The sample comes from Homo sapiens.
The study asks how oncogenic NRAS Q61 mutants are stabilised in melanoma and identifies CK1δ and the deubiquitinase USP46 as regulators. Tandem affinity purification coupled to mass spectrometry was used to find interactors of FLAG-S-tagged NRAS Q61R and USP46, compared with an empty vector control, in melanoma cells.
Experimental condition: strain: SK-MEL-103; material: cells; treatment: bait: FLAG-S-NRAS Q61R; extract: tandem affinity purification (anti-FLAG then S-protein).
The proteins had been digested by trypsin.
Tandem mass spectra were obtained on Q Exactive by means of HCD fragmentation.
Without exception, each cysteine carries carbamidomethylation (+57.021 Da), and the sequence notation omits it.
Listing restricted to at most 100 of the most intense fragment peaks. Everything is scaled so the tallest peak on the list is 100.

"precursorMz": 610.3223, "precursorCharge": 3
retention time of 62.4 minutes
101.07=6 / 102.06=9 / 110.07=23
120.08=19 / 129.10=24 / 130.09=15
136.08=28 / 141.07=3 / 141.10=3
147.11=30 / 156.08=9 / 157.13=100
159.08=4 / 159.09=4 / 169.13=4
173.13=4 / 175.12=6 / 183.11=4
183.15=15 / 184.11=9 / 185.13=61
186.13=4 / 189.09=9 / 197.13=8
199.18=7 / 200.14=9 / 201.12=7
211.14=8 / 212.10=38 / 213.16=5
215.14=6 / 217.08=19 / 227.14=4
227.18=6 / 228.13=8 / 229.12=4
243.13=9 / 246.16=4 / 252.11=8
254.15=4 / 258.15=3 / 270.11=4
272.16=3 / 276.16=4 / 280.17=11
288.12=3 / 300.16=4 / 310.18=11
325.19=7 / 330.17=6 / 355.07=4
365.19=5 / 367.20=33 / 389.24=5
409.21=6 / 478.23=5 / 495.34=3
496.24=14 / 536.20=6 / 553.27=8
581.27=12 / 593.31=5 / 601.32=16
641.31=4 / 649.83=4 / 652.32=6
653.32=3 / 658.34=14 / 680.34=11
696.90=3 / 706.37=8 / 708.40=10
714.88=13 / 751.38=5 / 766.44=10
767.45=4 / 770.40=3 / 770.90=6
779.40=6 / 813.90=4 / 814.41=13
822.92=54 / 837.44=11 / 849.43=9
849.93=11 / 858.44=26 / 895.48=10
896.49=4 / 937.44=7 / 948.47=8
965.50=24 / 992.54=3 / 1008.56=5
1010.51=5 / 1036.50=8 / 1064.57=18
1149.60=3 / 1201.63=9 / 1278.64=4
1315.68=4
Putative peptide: LASELNHVQEVLEGYK, 0.99
Modifications: none; Order taken from the database: V11-L12
Marked peaks: y1 at 147.11 | y2 at 310.18 | y3 at 367.20 | y4 at 496.24 | y6 at 708.40 | y7 at 837.44 | y8 at 965.50 | y9 at 1064.57 | y10 at 1201.63 | y10^2 at 601.32 | y11 at 1315.68 | y11^2 at 658.34 | y12^2 at 714.88 | y13^2 at 779.40 | y14^2 at 822.92 | y15^2 at 858.44 | b2 at 185.13 | b3 at 272.16 | y1-18 at 129.10 | y1-17 at 130.09 | y4-18 at 478.23 | y8-17 at 948.47 | y11-17^2 at 649.83 | y12-17^2 at 706.37 | y13-18^2 at 770.40 | y14-17^2 at 814.41 | y15-18^2 at 849.43 | y15-17^2 at 849.93 | b3-18 at 254.15 | a2 at 157.13 | internal AS-18 at 141.07 | internal AS at 159.08 | internal SE-28 at 189.09 | internal LN-28 at 200.14 | internal EV-28 at 201.12 | internal VL at 213.16 | internal EL-28 at 215.14 | internal SE at 217.08 | internal LN at 228.13 | internal EV at 229.12 | internal EL at 243.13 | internal NH at 252.11 | internal ASE-18 at 270.11 | internal ASE at 288.12 | internal LEG at 300.16 | internal SEL at 330.17 | internal LNH at 365.19 | immonium Q at 101.07 | immonium E at 102.06 | immonium H at 110.07 | immonium Y at 136.08 | b2 isotope at 186.13 | y13-18^2 isotope at 770.90